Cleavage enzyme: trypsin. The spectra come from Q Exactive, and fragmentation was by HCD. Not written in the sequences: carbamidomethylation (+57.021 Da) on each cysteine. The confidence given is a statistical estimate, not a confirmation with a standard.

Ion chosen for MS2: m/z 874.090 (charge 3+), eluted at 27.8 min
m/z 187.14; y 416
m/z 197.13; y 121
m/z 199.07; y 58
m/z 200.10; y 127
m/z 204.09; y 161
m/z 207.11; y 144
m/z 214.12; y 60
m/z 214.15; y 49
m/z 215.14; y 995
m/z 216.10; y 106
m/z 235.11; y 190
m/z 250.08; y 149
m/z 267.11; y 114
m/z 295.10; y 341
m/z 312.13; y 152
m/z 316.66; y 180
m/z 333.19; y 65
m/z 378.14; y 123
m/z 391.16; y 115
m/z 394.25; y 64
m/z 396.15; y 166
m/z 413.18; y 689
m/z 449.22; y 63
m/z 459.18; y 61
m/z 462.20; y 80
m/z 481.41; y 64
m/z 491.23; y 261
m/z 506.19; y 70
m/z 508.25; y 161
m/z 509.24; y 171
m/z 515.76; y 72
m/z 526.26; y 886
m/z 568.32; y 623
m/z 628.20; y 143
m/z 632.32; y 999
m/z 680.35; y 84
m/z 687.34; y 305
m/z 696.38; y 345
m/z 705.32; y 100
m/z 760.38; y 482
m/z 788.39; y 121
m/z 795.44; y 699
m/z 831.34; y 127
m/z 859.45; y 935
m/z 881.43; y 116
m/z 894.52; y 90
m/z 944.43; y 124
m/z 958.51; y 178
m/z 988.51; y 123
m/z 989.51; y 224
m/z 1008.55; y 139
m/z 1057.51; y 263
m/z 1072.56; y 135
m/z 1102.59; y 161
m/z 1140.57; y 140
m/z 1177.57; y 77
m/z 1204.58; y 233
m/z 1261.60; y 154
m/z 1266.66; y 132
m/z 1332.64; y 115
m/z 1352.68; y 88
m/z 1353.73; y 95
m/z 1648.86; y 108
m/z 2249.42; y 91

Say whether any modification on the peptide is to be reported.
Yes (oxidation on M4 and oxidation on M20).

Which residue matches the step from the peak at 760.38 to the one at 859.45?
The gap equals 99.07 and corresponds to valine (V), which has a residue mass of 99.07.

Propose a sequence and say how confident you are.
AQEM(ox)FAHLLFGADTNVVQPM(ox)NVR
Est. probability: 99%

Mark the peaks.
200.10 b2, 316.66 y5^2+, 391.16 internal FGAD, 568.32 y5-64, 632.32 y5, 696.38 y6-64, 760.38 y6, 795.44 y7-64, 831.34 b7, 859.45 y7, 881.43 b16^2+, 894.52 y8-64, 944.43 b8, 958.51 y8, 1008.55 y9-64, 1057.51 b9, 1072.56 y9, 1204.58 b10, 1261.60 b11, 1332.64 b12, 1352.68 y13-64

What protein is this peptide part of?
GDSL esterase/lipase 22 (GLL22, Q1H583, Arabidopsis thaliana), residues 330 to 352 (shared; other genes: 3).

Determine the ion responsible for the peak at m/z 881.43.
m/z 881.43: b16^2+, the first 16 residues (AQEMFAHLLFGADTNV), charge 2+.

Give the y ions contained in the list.
y5, y6, y7, y8 and y9.